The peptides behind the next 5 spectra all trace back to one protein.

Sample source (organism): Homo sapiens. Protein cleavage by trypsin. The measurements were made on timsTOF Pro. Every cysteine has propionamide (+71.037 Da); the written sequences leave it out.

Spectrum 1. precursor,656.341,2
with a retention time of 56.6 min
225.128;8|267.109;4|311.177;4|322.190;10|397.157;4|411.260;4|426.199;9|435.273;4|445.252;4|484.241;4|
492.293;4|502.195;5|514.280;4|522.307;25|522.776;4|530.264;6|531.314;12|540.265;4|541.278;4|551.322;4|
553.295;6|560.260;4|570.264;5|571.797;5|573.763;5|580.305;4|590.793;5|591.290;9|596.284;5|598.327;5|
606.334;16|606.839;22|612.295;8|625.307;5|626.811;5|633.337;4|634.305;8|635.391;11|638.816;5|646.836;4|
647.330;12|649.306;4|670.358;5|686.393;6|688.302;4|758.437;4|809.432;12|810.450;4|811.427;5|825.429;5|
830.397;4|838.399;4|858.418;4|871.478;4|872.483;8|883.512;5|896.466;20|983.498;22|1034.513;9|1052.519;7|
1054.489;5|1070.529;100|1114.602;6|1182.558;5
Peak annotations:
y2 +FR	322.190
y3 +L	435.273
y4 +S	522.307
y5 +L	635.391
y6 +C	809.432
y7 +S	896.466
y8 +S	983.498
y9 +S	1070.529
y9-H2O	1052.519
y10-H2O²⁺	590.793
y10-NH3²⁺	591.290
b2-NH3	225.128
b3-H2O	311.177
precursor-H2O²⁺	647.330
Match: LQSSSCLSLFR (very strong, 99%)

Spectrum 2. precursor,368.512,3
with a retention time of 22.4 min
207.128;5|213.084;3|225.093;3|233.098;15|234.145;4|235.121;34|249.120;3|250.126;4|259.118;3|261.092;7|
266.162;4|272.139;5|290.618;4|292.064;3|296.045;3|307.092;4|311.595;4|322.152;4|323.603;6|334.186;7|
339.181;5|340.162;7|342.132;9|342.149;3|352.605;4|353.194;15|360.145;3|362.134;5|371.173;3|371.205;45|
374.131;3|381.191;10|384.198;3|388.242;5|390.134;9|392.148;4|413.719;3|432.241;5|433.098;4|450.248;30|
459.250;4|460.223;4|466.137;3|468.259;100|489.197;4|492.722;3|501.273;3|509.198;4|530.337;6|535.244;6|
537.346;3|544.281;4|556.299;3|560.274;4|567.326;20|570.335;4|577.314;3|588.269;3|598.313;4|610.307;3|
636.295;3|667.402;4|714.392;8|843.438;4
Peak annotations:
y2 +SK	234.145
y3 +H	371.205
y4 +P	468.259
y5 +V	567.326
y6 +F	714.392
y7 +E	843.438
b2 +ME	261.092
b3 +E	390.134
y3-H2O	353.194
y4-H2O	450.248
a2	233.098
PH internal	235.121
PHS internal	322.152
VPH internal	334.186
Match: MEEFVPHSK (very strong, 99%)

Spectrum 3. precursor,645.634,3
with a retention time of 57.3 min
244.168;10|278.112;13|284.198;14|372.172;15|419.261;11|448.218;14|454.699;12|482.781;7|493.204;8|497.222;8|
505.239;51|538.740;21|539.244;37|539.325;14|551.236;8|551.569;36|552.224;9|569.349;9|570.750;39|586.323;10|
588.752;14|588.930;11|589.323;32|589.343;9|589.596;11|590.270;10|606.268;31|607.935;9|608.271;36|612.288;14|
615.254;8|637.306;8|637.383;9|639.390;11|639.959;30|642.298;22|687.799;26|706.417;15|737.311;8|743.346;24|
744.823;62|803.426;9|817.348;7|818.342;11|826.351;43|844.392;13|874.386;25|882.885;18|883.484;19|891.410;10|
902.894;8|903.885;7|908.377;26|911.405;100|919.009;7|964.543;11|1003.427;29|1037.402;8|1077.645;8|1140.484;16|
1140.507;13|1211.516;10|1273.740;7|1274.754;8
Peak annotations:
y4	448.218
y5 +G	505.239
y6 +H	642.298
y7 +T	743.346
y7²⁺	372.172
y8 +M	874.386
y9 +E	1003.427
y10 +H	1140.484
y10²⁺	570.750
y11 +A	1211.516
y11²⁺	606.268
y12²⁺ +Y	687.799
y13²⁺ +N	744.823
y14²⁺ +Y	826.351
y14³⁺	551.236
y15²⁺ +L	882.885
y15³⁺	588.930
y16²⁺ +G	911.405
y16³⁺	607.935
b3 +IGL	284.198
y14-H2O²⁺	817.348
y16-NH3²⁺	902.894
precursor-NH3³⁺	639.959
YN internal	278.112
Match: IGLYNYAHEMTHGASDR (very strong, 99%)

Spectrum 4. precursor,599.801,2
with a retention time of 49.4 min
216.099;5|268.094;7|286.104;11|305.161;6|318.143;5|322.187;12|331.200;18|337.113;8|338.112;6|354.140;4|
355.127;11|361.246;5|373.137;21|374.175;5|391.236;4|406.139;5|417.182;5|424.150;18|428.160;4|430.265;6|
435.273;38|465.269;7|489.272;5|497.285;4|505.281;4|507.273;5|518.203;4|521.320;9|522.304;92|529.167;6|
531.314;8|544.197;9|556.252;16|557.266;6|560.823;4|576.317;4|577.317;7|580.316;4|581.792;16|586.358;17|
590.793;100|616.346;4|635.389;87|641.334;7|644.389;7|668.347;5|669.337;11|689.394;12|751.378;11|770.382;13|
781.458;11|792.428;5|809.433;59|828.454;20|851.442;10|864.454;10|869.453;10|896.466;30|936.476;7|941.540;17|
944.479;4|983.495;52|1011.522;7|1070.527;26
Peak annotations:
y2 +FR	322.187
y3 +L	435.273
y4 +S	522.304
y5 +L	635.389
y6 +C	809.433
y7 +S	896.466
y8 +S	983.495
y9 +S	1070.527
b2 +QS	216.099
y2-NH3	305.161
y4-NH3	505.281
b3-NH3	286.104
b4-NH3	373.137
precursor-H2O²⁺	590.793
Match: QSSSCLSLFR (very strong, 99%)

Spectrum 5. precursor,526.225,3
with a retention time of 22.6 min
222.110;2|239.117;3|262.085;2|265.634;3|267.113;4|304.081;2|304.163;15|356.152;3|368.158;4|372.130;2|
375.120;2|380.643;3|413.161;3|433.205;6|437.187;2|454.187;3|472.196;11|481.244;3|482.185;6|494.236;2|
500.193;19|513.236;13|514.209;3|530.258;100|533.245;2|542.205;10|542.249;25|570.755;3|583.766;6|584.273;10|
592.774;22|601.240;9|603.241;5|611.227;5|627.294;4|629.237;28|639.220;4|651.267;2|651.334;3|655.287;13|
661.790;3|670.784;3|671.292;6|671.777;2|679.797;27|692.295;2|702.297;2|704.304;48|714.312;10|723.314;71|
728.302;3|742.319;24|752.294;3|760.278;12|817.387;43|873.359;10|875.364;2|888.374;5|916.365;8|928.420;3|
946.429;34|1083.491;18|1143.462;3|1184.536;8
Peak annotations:
y2 +ER	304.163
y3 +E	433.205
y4 +P	530.258
y4²⁺	265.634
y5 +C	704.304
y6 +L	817.387
y7 +E	946.429
y8 +H	1083.491
y8²⁺	542.249
y9 +T	1184.536
y9²⁺	592.774
y10²⁺ +C	679.797
y11²⁺ +S	723.314
b6	760.278
b6²⁺	380.643
b7 +L	873.359
b7²⁺	437.187
y4-NH3	513.236
y7-H2O	928.420
y8-H2O²⁺	533.245
y9-H2O²⁺	583.766
y10-H2O²⁺	670.784
y11-H2O²⁺	714.312
b3-H2O	375.120
TH internal	239.117
SC internal	262.085
THE internal	368.158
CTH internal	413.161
THEL internal	481.244
SCTH internal	500.193
CTHE internal	542.205
Match: MSCTHELCPEER (very strong, 99%)

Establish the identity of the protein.
Nck-associated protein 1 (NCKAP1, Q9Y2A7).

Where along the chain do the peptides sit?
IGLYNYAHEMTHGASDR (157-173), MEEFVPHSK (193-201), LQSSSCLSLFR (287-297), QSSSCLSLFR (288-297), MSCTHELCPEER (577-588).

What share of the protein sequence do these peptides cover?
The protein has 1128 residues and they cover 49 of them (4%).